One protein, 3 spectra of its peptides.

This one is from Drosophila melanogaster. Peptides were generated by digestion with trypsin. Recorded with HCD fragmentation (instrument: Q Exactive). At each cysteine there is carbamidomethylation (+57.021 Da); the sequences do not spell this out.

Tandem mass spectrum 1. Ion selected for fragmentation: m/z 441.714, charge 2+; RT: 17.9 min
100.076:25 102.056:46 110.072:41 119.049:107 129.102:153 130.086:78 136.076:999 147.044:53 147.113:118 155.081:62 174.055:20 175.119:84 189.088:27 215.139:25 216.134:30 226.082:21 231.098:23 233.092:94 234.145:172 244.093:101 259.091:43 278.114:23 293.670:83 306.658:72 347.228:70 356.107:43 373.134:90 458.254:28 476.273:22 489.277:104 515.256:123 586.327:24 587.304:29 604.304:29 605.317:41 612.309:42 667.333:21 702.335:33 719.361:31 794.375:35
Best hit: YNEELSK (99%)
Fragment assignments: y1 147.113, y2 234.145, y3 347.228, y4 476.273, y5 605.317, y6 719.361, b2 278.114, y1-H2O 129.102, y1-NH3 130.086, y2-H2O 216.134, y4-H2O 458.254, y5-H2O 587.304, y6-NH3 702.335, NE-H2O internal 226.082, EE-CO internal 231.098, NE internal 244.093, EE internal 259.091, NEE internal 373.134, E immonium 102.056, Y immonium 136.076

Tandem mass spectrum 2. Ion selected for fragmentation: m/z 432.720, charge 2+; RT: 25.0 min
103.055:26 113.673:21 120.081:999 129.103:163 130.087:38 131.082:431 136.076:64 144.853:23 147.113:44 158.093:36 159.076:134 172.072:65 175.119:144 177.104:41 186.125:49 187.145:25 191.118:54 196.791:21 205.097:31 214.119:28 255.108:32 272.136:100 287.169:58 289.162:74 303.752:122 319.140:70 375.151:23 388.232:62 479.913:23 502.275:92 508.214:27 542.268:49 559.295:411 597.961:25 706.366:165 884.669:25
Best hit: SAFGNVNR (99%)
Fragment assignments: y1 175.119, y2 289.162, y3 388.232, y4 502.275, y5 559.295, y6 706.366, b2 159.076, y1-NH3 158.093, y2-NH3 272.136, y5-NH3 542.268, a2 131.082, GN internal 172.072, FG-CO internal 177.104, NV-CO internal 186.125, FG internal 205.097, NV internal 214.119, FGN internal 319.140, F immonium 120.081

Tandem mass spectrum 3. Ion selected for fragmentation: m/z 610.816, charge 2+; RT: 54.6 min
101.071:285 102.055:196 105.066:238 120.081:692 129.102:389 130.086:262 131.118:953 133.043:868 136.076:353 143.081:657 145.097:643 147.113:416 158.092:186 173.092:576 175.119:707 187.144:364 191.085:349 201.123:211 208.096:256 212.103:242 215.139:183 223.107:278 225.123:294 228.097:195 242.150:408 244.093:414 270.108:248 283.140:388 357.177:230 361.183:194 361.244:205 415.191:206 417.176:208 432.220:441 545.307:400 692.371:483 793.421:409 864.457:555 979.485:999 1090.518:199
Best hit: LQDATFLAGER (99%)
Fragment assignments: y1 175.119, y3 361.183, y4 432.220, y5 545.307, y6 692.371, y7 793.421, y8 864.457, y9 979.485, b2 242.150, b3 357.177, y1-NH3 158.092, y4-NH3 415.191, y10-NH3 1090.518, b2-NH3 225.123, AT-CO internal 145.097, AT internal 173.092, QD internal 244.093, Q immonium 101.071, E immonium 102.055, F immonium 120.081

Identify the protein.
Elongation factor 1-gamma (eEF1gamma, Q9NJH0).

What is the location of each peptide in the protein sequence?
LQDATFLAGER (142-152), SAFGNVNR (178-185), YNEELSK (323-329).

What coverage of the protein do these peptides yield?
In residues: 26 of 431, or 6%.